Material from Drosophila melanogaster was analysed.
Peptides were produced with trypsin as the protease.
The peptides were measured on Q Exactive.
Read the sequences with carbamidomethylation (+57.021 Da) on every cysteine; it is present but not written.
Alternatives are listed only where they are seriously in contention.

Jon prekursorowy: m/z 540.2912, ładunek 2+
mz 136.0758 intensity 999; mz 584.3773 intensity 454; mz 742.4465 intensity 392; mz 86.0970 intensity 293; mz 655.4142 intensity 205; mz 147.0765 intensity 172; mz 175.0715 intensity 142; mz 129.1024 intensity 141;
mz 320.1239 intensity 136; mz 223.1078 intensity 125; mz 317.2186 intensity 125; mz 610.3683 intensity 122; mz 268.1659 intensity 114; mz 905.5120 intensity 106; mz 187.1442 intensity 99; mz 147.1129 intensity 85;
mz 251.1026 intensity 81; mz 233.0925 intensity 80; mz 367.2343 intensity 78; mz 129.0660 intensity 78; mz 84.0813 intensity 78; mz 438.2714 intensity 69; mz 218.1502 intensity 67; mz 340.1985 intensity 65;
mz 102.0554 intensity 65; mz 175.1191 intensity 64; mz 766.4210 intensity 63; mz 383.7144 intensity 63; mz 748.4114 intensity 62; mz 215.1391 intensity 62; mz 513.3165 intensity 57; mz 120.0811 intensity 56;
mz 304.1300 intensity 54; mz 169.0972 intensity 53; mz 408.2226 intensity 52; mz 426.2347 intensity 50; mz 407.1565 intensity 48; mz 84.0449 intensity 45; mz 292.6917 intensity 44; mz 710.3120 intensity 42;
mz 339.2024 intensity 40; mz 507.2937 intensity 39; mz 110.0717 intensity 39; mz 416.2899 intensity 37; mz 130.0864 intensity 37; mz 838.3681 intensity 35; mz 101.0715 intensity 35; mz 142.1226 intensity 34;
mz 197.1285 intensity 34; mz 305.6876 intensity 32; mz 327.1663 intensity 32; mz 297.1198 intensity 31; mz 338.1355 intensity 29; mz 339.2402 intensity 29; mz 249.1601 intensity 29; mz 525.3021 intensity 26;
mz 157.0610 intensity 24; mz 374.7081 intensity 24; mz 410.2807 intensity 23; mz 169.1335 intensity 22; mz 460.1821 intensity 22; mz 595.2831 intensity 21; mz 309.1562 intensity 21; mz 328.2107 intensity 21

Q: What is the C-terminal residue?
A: Lysine, i.e. K.

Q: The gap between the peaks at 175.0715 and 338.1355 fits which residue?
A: With a residue mass of 163.0633, tyrosine (Y) matches the gap of 163.0640.

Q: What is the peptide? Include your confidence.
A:
  SSYSAPAVVAK (99%)

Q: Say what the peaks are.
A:
- 136.0758: imm. Y
- 584.3773: y6
- 742.4465: y8
- 655.4142: y7
- 147.0765: a2
- 175.0715: b2
- 129.1024: y1-18
- 320.1239: b3-18
- 223.1078: SY-28 internal
- 317.2186: y3
- 268.1659: PAV internal
- 905.5120: y9
- 147.1129: y1
- 251.1026: SY internal
- 233.0925: SY-18 internal
- 367.2343: PAVV internal
- 84.0813: imm. K-17
- 438.2714: PAVVA internal
- 218.1502: y2
- 169.0972: AP internal
- 407.1565: b4-18
- 292.6917: y6^2+
- 339.2024: APAV internal
- 416.2899: y4
- 130.0864: y1-17
- 327.1663: SAPA internal
- 338.1355: b3
- 157.0610: b2-18
- 328.2107: y7^2+

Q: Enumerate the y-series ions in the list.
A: y1, y2, y3, y4, y6, y7, y8 and y9.

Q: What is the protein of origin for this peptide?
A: RE22786p (Dmel\CG32603, Q8IR57), residues 125 to 135.

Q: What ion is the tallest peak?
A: It is imm. Y at m/z 136.0758: the immonium ion of tyrosine.

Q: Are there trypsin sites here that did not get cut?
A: There are none.